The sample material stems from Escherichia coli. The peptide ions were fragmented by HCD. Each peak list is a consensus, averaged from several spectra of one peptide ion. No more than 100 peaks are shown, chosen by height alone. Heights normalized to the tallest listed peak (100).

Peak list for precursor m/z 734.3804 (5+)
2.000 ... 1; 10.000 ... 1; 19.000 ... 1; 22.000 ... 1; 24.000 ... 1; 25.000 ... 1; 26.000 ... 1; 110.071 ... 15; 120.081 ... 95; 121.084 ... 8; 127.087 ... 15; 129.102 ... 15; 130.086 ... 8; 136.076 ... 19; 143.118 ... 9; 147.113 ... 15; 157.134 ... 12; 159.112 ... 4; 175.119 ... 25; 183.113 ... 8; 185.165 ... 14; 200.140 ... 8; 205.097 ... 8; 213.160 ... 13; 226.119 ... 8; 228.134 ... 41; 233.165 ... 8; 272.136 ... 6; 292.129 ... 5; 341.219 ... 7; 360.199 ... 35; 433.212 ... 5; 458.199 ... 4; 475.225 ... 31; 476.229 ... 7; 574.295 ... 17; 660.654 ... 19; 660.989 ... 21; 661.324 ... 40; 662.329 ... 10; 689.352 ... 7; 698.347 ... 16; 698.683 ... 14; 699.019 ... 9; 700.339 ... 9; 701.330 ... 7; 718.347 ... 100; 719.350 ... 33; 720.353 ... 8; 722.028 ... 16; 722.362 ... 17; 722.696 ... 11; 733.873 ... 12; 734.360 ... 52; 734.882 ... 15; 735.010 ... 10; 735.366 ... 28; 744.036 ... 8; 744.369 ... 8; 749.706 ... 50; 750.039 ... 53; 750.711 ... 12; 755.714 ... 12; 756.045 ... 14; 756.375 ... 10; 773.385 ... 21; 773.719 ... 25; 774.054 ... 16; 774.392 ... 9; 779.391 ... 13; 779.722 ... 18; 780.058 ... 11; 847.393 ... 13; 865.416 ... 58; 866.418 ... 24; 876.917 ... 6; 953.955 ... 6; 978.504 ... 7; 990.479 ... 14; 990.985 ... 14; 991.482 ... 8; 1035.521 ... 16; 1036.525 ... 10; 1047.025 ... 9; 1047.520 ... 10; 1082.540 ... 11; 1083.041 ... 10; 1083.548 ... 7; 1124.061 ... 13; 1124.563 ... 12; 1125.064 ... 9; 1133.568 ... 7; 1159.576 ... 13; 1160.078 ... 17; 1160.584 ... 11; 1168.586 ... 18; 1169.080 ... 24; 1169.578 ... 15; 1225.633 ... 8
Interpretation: LNIEANHATLAGHSFHHEIATAIALGLFGSVDANR
Match confidence: 90%
Formula: C162H251N49O49; Monoisotopic mass: 3666.8655 Da; Explained intensity: 67%; Bonds covered: 16 of 34; Source protein: Xylose isomerase (xylA, P00944); Protein positions: 265-299; Organism: Escherichia coli; Order taken from the database: L1-N2, E4-E18, I23-L25, A33-N34
Fragment annotation: 175.119 y1 | 360.199 y3 | 475.225 y4 | 574.295 y5 | 661.324 y6 | 718.347 y7 | 865.416 y8 | 433.212 y8^2 | 978.504 y9 | 1035.521 y10 | 228.134 b2 | 341.219 b3 | 990.479 b18^2 | 660.654 b18^3 | 1047.025 b19^2 | 698.347 b19^3 | 1082.540 b20^2 | 722.028 b20^3 | 755.714 b21^3 | 1168.586 b22^2 | 779.391 b22^3 | 272.136 y2-17 | 458.199 y4-17 | 700.339 y7-18 | 1124.061 b21-18^2 | 1159.576 b22-18^2 | 200.140 a2 | 205.097 FG internal | 292.129 FGS internal | 110.071 H immonium | 120.081 F immonium | 121.084 F immonium iso1 | 476.229 y4 iso1 | 660.989 b18^3 iso1 | 662.329 y6 iso1 | 698.683 b19^3 iso1 | 699.019 b19^3 iso2 | 719.350 y7 iso1 | 720.353 y7 iso2 | 722.362 b20^3 iso1 | 722.696 b20^3 iso2 | 756.045 b21^3 iso1 | 756.375 b21^3 iso2 | 779.722 b22^3 iso1 | 780.058 b22^3 iso2 | 866.418 y8 iso1 | 990.985 b18^2 iso1 | 991.482 b18^2 iso2 | 1036.525 y10 iso1 | 1047.520 b19^2 iso1 | 1083.041 b20^2 iso1 | 1083.548 b20^2 iso2 | 1124.563 b21-18^2 iso1 | 1125.064 b21-18^2 iso2 | 1160.078 b22-18^2 iso1 | 1160.584 b22-18^2 iso2 | 1169.080 b22^2 iso1 | 1169.578 b22^2 iso2